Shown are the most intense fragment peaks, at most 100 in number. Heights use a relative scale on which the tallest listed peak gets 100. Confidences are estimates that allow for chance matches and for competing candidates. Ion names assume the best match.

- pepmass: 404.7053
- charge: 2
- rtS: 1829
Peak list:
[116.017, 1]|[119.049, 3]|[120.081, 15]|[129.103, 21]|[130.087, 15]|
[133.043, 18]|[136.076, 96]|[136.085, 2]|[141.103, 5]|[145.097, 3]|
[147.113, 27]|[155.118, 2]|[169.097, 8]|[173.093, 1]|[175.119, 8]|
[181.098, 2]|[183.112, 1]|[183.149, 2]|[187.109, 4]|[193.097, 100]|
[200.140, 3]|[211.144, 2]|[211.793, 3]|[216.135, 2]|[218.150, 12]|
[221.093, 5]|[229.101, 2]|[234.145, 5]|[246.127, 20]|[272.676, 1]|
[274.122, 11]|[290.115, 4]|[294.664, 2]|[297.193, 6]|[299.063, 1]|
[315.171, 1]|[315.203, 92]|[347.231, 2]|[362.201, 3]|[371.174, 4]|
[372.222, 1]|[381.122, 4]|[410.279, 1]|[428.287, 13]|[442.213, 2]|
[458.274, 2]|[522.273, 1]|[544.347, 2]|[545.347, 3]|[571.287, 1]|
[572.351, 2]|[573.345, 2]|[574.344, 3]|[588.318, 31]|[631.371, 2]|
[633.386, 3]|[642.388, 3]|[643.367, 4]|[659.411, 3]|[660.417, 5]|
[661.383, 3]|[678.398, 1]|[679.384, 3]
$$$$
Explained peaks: {"193.097": "a2", "136.076": "immonium Y", "315.203": "y3", "588.318": "y5", "147.113": "y1", "129.103": "y1-H2O", "246.127": "internal C[Carbamidomethyl]L-CO", "133.043": "immonium C(cam)", "130.087": "y1-NH3", "428.287": "y4", "218.150": "y2", "274.122": "internal C[Carbamidomethyl]L", "169.097": "internal PA", "297.193": "y3-H2O", "221.093": "b2", "141.103": "internal PA-CO", "381.122": "b3", "371.174": "internal C[Carbamidomethyl]LP", "200.140": "y2-H2O", "211.144": "internal LP", "183.149": "internal LP-CO", "442.213": "internal C[Carbamidomethyl]LPA", "294.664": "y5(2+)", "410.279": "y4-H2O", "571.287": "y5-NH3"}
Leading candidate: GYC[Carbamidomethyl]LPAK
Probability: 0.98
PTMs: carbamidomethylation on C3
Precursor mass error: +1.4 ppm
Explained intensity: 82%
Backbone bonds with an ion: 5 of 6
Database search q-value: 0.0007
Source protein: Protein-ADP-ribose hydrolase (CD630_08650, Q18A61)
Location: 178-184
Neutral mass: 807.396 Da
Order not shown by the fragments: G1-Y2

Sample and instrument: Taxon: Clostridioides difficile 630. Sample details: strain: 630; material: spores; extract: total spore proteins, urea 8 M. Digestion enzyme: trypsin. Spectra from Q Exactive HF, fragmentation method HCD.